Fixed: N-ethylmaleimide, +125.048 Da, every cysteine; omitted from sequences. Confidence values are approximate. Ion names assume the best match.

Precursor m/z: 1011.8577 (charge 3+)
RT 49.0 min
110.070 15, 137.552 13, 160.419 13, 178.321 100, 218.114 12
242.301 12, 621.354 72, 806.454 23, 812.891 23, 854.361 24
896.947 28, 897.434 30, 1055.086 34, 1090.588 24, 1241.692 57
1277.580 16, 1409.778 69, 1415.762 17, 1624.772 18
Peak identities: y8 = 806.45, y13 = 1241.69, y13(2+) = 621.35, y15 +PA = 1409.78, y22(2+) = 1055.09, y23(2+) +A = 1090.59, b11 = 854.36, b16 = 1277.58, b19 +PLH = 1624.77, b19(2+) = 812.89, b21(2+) +PA = 896.95, Imm-H = 110.07
Peptide matches: {"SAGGASGSAHAAPAPSPLHPAPPGALPPPATAPR": 0.60, "other": 0.40}

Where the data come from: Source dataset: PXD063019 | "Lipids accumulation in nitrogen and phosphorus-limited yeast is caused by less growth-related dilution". The study's record names Yarrowia lipolytica and Rhodotorula toruloides. The sample: strain: IFO0880; material: cells; method: label-free data-dependent acquisition, Orbitrap Fusion Lumos. Peptides were generated by digestion with trypsin. Ions fragmented via HCD.